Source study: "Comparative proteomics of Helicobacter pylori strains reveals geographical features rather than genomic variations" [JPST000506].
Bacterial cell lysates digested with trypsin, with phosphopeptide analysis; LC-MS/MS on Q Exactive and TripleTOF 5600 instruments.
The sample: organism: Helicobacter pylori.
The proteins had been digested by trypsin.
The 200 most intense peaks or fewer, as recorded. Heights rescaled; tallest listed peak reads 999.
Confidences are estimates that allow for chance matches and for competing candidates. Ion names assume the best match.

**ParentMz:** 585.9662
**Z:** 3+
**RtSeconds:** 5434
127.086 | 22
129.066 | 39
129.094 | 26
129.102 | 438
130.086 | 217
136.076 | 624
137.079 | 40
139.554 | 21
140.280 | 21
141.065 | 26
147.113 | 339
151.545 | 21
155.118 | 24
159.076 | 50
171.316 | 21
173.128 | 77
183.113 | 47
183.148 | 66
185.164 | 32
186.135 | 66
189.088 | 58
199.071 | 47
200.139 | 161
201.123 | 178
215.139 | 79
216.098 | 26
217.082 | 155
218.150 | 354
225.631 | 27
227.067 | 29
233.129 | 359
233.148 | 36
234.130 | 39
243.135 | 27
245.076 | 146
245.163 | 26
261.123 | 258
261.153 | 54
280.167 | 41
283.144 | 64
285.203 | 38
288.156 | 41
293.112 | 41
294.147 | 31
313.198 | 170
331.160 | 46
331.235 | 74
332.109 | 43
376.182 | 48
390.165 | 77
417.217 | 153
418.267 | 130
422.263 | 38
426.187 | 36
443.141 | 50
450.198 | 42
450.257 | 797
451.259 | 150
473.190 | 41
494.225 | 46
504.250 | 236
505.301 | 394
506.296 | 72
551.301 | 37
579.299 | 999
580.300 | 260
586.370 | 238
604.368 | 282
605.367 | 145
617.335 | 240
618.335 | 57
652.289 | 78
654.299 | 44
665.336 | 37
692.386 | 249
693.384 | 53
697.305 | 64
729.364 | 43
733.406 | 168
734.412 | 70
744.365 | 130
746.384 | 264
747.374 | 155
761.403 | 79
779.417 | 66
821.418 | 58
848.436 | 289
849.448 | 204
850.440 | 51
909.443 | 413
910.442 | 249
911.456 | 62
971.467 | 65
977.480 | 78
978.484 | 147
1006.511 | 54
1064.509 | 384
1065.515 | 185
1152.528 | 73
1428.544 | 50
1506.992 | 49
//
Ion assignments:
mz,ion
147.113,y(1)
218.150,y(2)
331.235,y(3)
418.267,y(4)
505.301,y(5)
604.368,y(6)
733.406,y(7)
848.436,y(8)
977.480,y(9)
1064.509,y(10)
313.198,b(2)
450.257,b(3)
225.631,b(3) 2+
579.299,b(4)
692.386,b(5)
779.417,b(6)
1152.528,b(9)
129.102,y(1)-H2O
130.086,y(1)-NH3
200.139,y(2)-H2O
201.123,y(2)-NH3
761.403,b(6)-H2O
186.135,a(1)
285.203,a(2)
422.263,a(3)
551.301,a(4)
189.088,internal-SE-CO
199.071,internal-SE-H2O
215.139,internal-EL-CO
217.082,internal-SE
227.067,internal-ED-H2O
243.135,internal-EL
245.076,internal-ED
288.156,internal-SSI
332.109,internal-SED
473.190,internal-EDEV
451.259,b(3) isotope
580.300,b(4) isotope
605.367,y(6) isotope
693.384,b(5) isotope
734.412,y(7) isotope
1065.515,y(10) isotope
Match: [Carbamidomethyl]-RVHELSEDEVSSIAK - moderate